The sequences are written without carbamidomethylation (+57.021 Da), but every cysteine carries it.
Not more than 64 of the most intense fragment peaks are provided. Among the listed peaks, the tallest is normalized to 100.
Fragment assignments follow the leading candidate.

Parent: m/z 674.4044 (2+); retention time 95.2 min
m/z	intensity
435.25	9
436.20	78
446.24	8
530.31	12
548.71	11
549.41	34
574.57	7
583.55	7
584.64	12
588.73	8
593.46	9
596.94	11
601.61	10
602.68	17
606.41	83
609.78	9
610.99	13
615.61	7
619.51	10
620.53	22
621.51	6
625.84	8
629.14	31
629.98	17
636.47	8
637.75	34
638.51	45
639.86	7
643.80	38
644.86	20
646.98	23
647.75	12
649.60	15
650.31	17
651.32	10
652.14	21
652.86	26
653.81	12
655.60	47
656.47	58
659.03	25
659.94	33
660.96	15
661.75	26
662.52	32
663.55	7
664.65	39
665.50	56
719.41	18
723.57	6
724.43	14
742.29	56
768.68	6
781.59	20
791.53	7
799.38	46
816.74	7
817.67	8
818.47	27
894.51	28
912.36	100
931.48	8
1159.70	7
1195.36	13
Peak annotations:
436.20 → y3
549.41 → y4
606.41 → y5
719.41 → y6
818.47 → y7
931.48 → y8
1159.70 → y10
530.31 → b5
629.14 → b6
742.29 → b7
799.38 → b8
912.36 → b9
724.43 → b7-H2O
894.51 → b9-H2O
665.50 → p-H2O^2
Best hit: TSDLIVLGLPWK[Label:13C(6)] (confidence 0.99)
Molecular formula: C58[13C]6H104N14O17 | Error: +2.8 ppm | Matched intensity: 42% | Cleavages seen: 7 of 11 | Protein: TAR DNA-binding protein 43 (Tardbp, Q921F2) | Taxon: Mus musculus | Measured neutral mass: 1346.794 Da

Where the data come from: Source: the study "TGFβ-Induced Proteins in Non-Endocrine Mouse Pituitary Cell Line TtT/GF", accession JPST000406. The analysed material came from Mus musculus. Experimental condition: strain: TtT/GF; material: cultured cells; silac mix: vehicle (light) and SB431542 TGFβ receptor I inhibitor (heavy); fraction: fraction 8. Peptides were produced with trypsin as the protease. The mass spectrometer used for acquisition was LTQ Orbitrap. Low-resolution MS/MS; allow 0.5 m/z on fragment masses.